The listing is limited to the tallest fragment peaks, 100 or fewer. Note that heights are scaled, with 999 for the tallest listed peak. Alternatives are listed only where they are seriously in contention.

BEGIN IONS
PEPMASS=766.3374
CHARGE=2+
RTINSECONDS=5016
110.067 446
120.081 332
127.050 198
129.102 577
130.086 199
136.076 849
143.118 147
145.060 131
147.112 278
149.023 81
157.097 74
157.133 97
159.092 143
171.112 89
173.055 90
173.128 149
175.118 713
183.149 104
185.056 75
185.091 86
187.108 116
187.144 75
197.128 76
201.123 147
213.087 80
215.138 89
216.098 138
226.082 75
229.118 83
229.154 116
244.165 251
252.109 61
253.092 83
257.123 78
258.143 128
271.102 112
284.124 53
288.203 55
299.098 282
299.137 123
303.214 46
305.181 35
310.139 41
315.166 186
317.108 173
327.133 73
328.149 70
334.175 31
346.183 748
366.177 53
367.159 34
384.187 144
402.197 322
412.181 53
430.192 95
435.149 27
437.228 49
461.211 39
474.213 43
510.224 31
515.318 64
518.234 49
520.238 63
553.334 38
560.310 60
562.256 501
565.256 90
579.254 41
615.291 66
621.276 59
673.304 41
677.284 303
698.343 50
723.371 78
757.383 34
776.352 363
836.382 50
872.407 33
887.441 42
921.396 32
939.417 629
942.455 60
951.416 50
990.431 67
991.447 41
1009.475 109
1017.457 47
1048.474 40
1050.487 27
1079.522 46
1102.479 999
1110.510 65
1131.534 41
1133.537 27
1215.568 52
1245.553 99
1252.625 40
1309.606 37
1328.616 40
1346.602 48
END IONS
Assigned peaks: 175.118 = y1; 346.183 = y3; 461.211 = y4; 562.256 = y5; 677.284 = y6; 776.352 = y7; 939.417 = y8; 1102.479 = y9; 1215.568 = y10; 173.055 = b2; 317.108 = b4; 430.192 = b5; 299.098 = b4-H2O; 412.181 = b5-H2O; 145.060 = a2; 402.197 = a5; 143.118 = int(GI-CO); 171.112 = int(GI); 258.143 = int(SGI); 299.137 = int(YY-CO); 315.166 = int(GSGI); 327.133 = int(YY); 334.175 = int(GIY); 136.076 = imm. Y
Candidate peptides:
1. N(+0.98)GSGIYYVDTDGNR | 99%
Modified residues: deamidation on N1 | Calculated mass: 1530.6587 Da | Precursor mass error: +1.0 ppm | Explained intensity: 51% | Bond coverage: 10 of 13 | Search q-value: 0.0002 | Protein match: Proteasome subunit beta (A0A5K4F079) | Location: 169-182 | Order not shown by the fragments: N1-G2, S3-G4, G12-N13

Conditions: Sample organism: Schistosoma mansoni. The sample: material: male posterior third (back end); time: adult, 45 days after mouse infection; sex: male. The protein sample was treated with trypsin for digestion.